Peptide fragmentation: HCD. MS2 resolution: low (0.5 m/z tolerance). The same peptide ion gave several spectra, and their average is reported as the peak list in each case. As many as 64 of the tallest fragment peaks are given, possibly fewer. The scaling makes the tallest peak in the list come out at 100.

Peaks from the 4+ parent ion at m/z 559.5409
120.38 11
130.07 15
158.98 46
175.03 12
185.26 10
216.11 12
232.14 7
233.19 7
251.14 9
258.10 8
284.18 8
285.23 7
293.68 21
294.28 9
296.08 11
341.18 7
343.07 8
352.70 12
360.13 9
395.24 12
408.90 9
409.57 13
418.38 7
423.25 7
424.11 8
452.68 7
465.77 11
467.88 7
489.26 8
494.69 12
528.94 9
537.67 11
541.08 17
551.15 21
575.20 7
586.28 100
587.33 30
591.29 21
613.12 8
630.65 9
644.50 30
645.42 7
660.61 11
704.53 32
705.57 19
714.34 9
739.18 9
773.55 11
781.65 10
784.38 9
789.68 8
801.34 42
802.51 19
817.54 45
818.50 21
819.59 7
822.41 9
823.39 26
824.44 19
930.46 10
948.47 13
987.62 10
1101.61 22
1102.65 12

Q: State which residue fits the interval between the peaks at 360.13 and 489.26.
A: Observed difference: 129.13. Matching residue: glutamate (E). Residue mass: 129.04.

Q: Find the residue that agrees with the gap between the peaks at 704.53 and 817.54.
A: A gap of 113.01 fits leucine or isoleucine (L/I), residue mass 113.08.

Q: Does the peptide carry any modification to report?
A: Modifications to report: none.

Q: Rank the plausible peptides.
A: RHEPALLIGNWFSQPENAR [99%]

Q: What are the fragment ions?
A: 158.98 (Imm-W), 175.03 (y1), 293.68 (y5++), 296.08 (b5++), 343.07 (y3-NH3), 352.70 (b6++), 360.13 (y3), 395.24 (a3), 423.25 (b3), 465.77 (b8++), 489.26 (y4), 586.28 (y5), 587.33 (y5 M+1), 591.29 (b5), 644.50 (b11++), 704.53 (b6), 705.57 (b6 M+1), 714.34 (y6), 784.38 (y7-NH3), 801.34 (y7), 802.51 (y7 M+1), 817.54 (b7), 818.50 (b7 M+1), 823.39 (y14++), 930.46 (b8 or y8-H2O), 948.47 (y8), 987.62 (b9), 1101.61 (b10), 1102.65 (b10 M+1)

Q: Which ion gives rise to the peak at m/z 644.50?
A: m/z 644.50: b11++, the first 11 residues (RHEPALLIGNW), charge 2+.

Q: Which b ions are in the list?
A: b3, b5, b6, b7, b8, b9, b10 and b11.

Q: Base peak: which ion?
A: The m/z 586.28 peak is y5, meaning the last 5 residues (PENAR), charge 1+.

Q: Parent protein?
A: Uncharacterized protein YjiN (yjiN, P39385), residues 108 to 126.